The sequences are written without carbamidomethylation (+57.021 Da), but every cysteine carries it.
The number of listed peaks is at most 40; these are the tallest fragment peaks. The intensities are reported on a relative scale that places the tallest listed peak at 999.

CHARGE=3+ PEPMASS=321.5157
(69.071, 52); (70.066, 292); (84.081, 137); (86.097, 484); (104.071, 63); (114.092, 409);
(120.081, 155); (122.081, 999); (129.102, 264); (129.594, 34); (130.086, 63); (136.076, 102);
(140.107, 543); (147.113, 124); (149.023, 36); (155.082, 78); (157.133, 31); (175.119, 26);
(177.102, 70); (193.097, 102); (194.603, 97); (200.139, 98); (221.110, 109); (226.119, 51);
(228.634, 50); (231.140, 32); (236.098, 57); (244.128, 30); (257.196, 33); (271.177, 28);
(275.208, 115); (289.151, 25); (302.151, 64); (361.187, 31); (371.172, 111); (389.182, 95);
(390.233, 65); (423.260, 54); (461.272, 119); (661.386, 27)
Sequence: PGFSIADKK
How sure: almost certain
Alternative assignments: none
Mods: none
Molecular formula: C44H71N11O13
Monoisotopic mass: 961.5233 Da
Explained intensity: 43%
Bond coverage: 7 of 8
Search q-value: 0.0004
From protein: Large ribosomal subunit protein uL5 (Rpl11, Q9CXW4)
Residues: 137-145
Residues whose order the peaks leave open: P1-G2
Ions assigned:
| m/z | ion |
|---|---|
| 70.07 | P immonium |
| 84.08 | K-NH3 immonium |
| 86.10 | L/I immonium |
| 120.08 | F immonium |
| 129.10 | y1-H2O |
| 129.59 | y2-NH3^2+ |
| 130.09 | y1-NH3 |
| 147.11 | y1 |
| 155.08 | b2 |
| 231.14 | y4^2+ |
| 257.20 | y2-H2O |
| 275.21 | y2 |
| 302.15 | b3 |
| 361.19 | a4 |
| 371.17 | b4-H2O |
| 389.18 | b4 |
| 390.23 | y3 |
| 461.27 | y4 |
| 661.39 | y6 |

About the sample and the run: Sample: Mus musculus. Lysis in 100 mM sodium carbonate; 20,000 g pellet as membrane fraction solubilised in RIPA; FASP digestion with trypsin/LysC; nano-LC C18 EASY-Spray column on Q Exactive, label-free (LFQ). Experimental condition: strain: EMT6; tumor type: breast cancer; extract: membrane-enriched fraction. The digesting enzyme was trypsin. Fragmentation: HCD; instrument: Q Exactive.